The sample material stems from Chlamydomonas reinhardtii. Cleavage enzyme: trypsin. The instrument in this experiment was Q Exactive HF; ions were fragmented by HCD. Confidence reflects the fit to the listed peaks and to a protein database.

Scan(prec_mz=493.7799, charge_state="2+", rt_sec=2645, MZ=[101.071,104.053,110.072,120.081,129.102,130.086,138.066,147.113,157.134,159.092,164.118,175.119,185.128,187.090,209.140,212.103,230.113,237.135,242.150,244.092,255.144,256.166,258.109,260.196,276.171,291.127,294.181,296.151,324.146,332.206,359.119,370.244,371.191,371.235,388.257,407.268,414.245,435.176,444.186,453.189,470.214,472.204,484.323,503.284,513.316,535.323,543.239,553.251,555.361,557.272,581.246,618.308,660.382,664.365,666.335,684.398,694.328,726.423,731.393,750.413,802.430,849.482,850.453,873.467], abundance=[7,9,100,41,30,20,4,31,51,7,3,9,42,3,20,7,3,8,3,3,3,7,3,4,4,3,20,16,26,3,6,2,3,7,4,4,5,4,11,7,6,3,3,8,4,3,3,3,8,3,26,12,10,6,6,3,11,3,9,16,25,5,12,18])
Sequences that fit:
1. IAALDDQLK	99%
Modified residues: none | Elemental formula: C43H75N11O15 | Explained intensity: 37% | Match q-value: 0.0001 | Source protein: MIR domain-containing protein (CHLRE_16g665450v5, A0A2K3CTW4) | Species: Chlamydomonas reinhardtii | Measured neutral mass: 985.545 Da | Order taken from the database: none
Labelled peaks: 101.071 Imm-Q; 129.102 y1-H2O; 130.086 y1-NH3; 147.113 y1; 157.134 a2; 185.128 b2; 256.166 b3; 260.196 y2; 359.119 int. DDQ; 370.244 y3-H2O; 371.191 int. AALD; 388.257 y3; 472.204 int. LDDQ; 503.284 y4; 618.308 y5; 731.393 y6; 802.430 y7; 873.467 y8
Probable co-eluting peptide: HWEQIFK (2+), giving 294.181 y2; 324.146 b2; 407.268 y3; 453.189 b3; 535.323 y4; 581.246 b4; 664.365 y5; 694.328 b5